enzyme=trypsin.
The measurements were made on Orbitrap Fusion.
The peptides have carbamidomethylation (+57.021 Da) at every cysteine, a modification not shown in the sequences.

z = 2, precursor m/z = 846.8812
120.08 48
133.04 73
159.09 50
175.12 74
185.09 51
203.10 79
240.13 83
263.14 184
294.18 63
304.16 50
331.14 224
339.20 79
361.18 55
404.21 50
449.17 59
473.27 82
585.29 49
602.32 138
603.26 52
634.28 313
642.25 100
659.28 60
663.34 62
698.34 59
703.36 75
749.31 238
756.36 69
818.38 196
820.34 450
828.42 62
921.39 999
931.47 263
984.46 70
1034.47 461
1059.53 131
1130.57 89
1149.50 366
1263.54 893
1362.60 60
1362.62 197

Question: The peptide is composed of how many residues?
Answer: Peptide length = 16 residues.

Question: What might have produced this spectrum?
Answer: LGCVNDLTADSGGEER
P(correct): 99%
Alternatives: n/a

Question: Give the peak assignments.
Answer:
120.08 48 ?
133.04 73 C(cam) immonium
159.09 50 ?
175.12 74 y1
185.09 51 ?
203.10 79 ?
240.13 83 ?
263.14 184 ?
294.18 63 ?
304.16 50 y2
331.14 224 b3
339.20 79 ?
361.18 55 ?
404.21 50 ?
449.17 59 ?
473.27 82 ?
585.29 49 ?
602.32 138 ?
603.26 52 ?
634.28 313 y6
642.25 100 b6-NH3
659.28 60 b6
663.34 62 ?
698.34 59 ?
703.36 75 ?
749.31 238 y7
756.36 69 ?
818.38 196 ?
820.34 450 y8
828.42 62 ?
921.39 999 y9
931.47 263 ?
984.46 70 ?
1034.47 461 y10
1059.53 131 ?
1130.57 89 ?
1149.50 366 y11
1263.54 893 y12
1362.60 60 ?
1362.62 197 y13

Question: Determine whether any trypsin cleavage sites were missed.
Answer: No missed sites.

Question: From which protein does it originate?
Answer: M20/M25/M40 family metallo-hydrolase (FOC40_07590, A0A857ABF6), residues 46 to 61 (shared; other genes: 3).

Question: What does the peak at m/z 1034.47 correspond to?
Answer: Ion: y10. m/z: 1034.47. Corresponds to the last 10 residues (LTADSGGEER), charge 1+.